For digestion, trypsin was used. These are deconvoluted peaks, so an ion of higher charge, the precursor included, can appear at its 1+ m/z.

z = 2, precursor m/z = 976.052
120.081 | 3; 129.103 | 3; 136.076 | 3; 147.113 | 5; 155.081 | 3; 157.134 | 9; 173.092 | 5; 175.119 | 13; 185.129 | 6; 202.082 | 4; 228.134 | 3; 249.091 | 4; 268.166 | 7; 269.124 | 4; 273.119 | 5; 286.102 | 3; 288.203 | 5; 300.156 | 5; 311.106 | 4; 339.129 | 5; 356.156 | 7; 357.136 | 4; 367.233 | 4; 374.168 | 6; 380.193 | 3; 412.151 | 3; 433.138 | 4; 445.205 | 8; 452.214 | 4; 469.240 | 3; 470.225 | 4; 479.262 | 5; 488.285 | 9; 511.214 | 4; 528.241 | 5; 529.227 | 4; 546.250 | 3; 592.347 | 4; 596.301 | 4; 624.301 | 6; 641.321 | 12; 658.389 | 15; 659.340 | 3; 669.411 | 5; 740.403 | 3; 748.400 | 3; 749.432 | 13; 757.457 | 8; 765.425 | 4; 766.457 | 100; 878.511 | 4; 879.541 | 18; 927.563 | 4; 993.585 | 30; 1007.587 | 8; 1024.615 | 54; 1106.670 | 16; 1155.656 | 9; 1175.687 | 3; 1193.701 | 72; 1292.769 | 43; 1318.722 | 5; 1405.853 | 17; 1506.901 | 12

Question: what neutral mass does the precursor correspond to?
1950.089 Da, calculated as (m/z − 1.00728) × 2.

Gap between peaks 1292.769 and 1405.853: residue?
Measured gap 113.084 versus residue mass 113.084: a match to leucine or isoleucine (L/I).

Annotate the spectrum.
175.119: y1 +R; 288.203: y2 +L; 669.411: y6; 766.457: y7 +P; 879.541: y8 +L; 993.585: y9 +N; 1106.670: y10 +L; 1193.701: y11 +S; 1292.769: y12 +V; 1405.853: y13 +L; 1506.901: y14 +T; 173.092: b2 +AT; 374.168: b4 +SN; 445.205: b5 +A; 546.250: b6 +T; 659.340: b7 +L; 749.432: y7-NH3; 1175.687: y11-H2O; 155.081: b2-H2O; 356.156: b4-H2O; 357.136: b4-NH3; 528.241: b6-H2O; 529.227: b6-NH3; 641.321: b7-H2O; 202.082: internal SN; 228.134: internal LN; 273.119: internal SNA; 380.193: internal PPNA; 479.262: internal PPNAV; 592.347: internal PPNAVL

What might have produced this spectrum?
ATSNATLVSLNLPPNAVLR (99%)

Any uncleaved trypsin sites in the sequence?
No missed cleavages.

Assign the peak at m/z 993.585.
m/z 993.585 represents y9, namely the last 9 residues (NLPPNAVLR), charge 1+.